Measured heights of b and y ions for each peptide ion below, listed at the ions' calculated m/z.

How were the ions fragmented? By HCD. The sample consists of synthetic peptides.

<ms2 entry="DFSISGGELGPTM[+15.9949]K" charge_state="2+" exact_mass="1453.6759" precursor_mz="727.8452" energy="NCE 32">
<mz>147.1128 263.1026 294.1482 350.1347 395.1959 396.2020 424.7128 463.2187 492.2487 496.7395 549.2701 596.7975 607.2722 662.3542 664.2937 791.3968 793.3363 848.4182 905.4397 992.4717 1105.5558 1192.5878</mz>
<intensity>7 100 16 94 5 1 1 5 39 2 71 1 1 28 1 5 2 16 46 99 13 13</intensity>
<ion>"y1" "b2" "y2" "b3" "y3" "y7++" "y8++" "b4" "y4" "y10++" "y5" "y12++" "b6" "y6" "b7" "y7" "b8" "y8" "y9" "y10" "y11" "y12"</ion>
</ms2>

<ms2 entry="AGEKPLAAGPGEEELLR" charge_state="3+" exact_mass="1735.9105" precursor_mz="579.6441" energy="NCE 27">
<mz>129.0659 175.1190 258.1085 288.2030 330.1898 334.1923 369.7109 386.2034 398.2216 401.2871 446.7480 471.7482 475.2587 500.2589 530.3297 535.7775 539.7800 571.2960 596.3402 604.3013 659.3723 667.3774 668.8226 676.3644 738.4145 740.4119 788.4149 795.4359 804.9332 833.4440 845.4363 942.4891 949.5101 999.5106 1070.5476 1078.5527 1141.5848</mz>
<intensity>2 5 1 4 1 3 4 2 6 5 1 100 1 31 11 3 2 1 6 1 21 23 1 2 21 2 10 45 1 3 28 19 2 8 2 1 1</intensity>
<ion>"b2" "y1" "b3" "y2" "y5++" "b7++" "b8++" "b4" "b9++" "y3" "b10++" "y8++" "b11++" "y9++" "y4" "y10++" "b12++" "y11++" "b6" "b13++" "y5" "b7" "b14++" "y13++" "b8" "y14++" "y6" "b9" "y15++" "y16++" "y7" "y8" "b11" "y9" "y10" "b12" "y11"</ion>
</ms2>

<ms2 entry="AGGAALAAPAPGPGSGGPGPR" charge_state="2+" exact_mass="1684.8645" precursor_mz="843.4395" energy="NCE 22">
<mz>129.0659 175.1190 186.0873 257.1244 272.1717 328.1616 426.2459 441.2456 468.2383 483.2674 503.7569 512.2827 540.2889 552.2833 583.3198 587.8018 623.3204 627.3209 679.8624 680.3726 715.3810 751.4097 779.4102 781.3951 838.4166 848.4625 905.4839 935.4694 1006.5065 1103.5592 1146.5902 1174.5963 1245.6334 1260.6332 1358.7175 1429.7546</mz>
<intensity>1 1 1 3 1 10 1 21 2 1 1 39 2 5 77 6 2 1 3 5 2 16 1 3 2 1 1 27 3 100 1 23 14 1 2 1</intensity>
<ion>"b2" "y1" "b3" "b4" "y2" "b5" "y4" "b6" "y11++" "y5" "y12++" "b7" "y6" "y13++" "b8" "y14++" "y15++" "y7" "y16++" "b9" "y17++" "b10" "y19++" "y9" "y10" "b11" "b12" "y11" "y12" "y13" "b15" "y14" "y15" "b17" "y16" "y17"</ion>
</ms2>

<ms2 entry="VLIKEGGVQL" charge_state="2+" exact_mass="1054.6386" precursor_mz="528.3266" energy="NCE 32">
<mz>132.1019 213.1598 260.1605 326.2438 349.2158 359.2289 398.7500 454.3388 462.7793 583.3813 602.3144 640.4028 697.4243 730.4094 796.4927 843.4935 924.5513 956.5775</mz>
<intensity>40 100 26 7 3 2 3 4 2 9 5 6 66 43 74 100 17 17</intensity>
<ion>"y1" "b2" "y2" "b3" "b7++" "y3" "b8++" "b4" "b9++" "b5" "y6" "b6" "b7" "y7" "b8" "y8" "b9" "y9"</ion>
</ms2>

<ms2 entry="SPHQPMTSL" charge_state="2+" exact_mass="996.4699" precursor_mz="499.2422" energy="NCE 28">
<mz>110.0706 132.1019 185.0921 219.1339 274.1348 320.1816 322.1510 339.6550 390.1789 433.6949 450.2096 547.2623 548.2748 676.3334 678.3028 779.3505 866.3825</mz>
<intensity>5 51 3 100 5 13 7 5 9 6 45 5 8 1 28 34 27</intensity>
<ion>"imm. H" "y1" "b2" "y2" "b5++" "y3" "b3" "b6++" "b7++" "b8++" "b4" "b5" "y5" "y6" "b6" "b7" "b8"</ion>
</ms2>